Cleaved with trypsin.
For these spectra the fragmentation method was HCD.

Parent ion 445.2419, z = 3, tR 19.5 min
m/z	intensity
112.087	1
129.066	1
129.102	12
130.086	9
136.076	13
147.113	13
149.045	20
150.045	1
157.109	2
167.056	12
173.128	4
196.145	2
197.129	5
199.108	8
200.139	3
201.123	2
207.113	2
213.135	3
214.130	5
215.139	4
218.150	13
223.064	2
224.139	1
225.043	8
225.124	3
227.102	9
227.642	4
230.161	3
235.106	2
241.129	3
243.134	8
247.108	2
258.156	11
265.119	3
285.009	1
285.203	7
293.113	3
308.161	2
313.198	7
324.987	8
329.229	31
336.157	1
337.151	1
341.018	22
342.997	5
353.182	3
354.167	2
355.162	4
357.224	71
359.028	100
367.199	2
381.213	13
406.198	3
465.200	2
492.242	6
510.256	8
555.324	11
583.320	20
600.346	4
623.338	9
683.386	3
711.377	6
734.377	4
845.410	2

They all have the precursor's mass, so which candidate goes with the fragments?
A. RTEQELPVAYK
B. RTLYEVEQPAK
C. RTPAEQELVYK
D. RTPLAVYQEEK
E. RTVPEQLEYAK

Choose E, RTVPEQLEYAK.

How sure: secure
Peak annotations: {"147.113": "y1", "218.150": "y2", "381.213": "y3", "510.256": "y4", "623.338": "y5", "258.156": "b2", "357.224": "b3", "227.642": "b4^2+", "583.320": "b5", "711.377": "b6", "129.102": "y1-H2O", "130.086": "y1-NH3", "200.139": "y2-H2O", "201.123": "y2-NH3", "492.242": "y4-H2O", "734.377": "y6-NH3", "367.199": "y6-H2O^2+", "241.129": "b2-NH3", "230.161": "a2", "329.229": "a3", "555.324": "a5", "683.386": "a6", "197.129": "int VP", "199.108": "int PE-CO", "207.113": "int YA-CO", "215.139": "int LE-CO", "225.124": "int LE-H2O", "227.102": "int PE", "235.106": "int YA", "243.134": "int LE", "265.119": "int EY-CO", "293.113": "int EY", "337.151": "int PEQ-H2O", "355.162": "int PEQ", "406.198": "int LEY", "112.087": "imm(R-NH3)", "136.076": "imm(Y)"}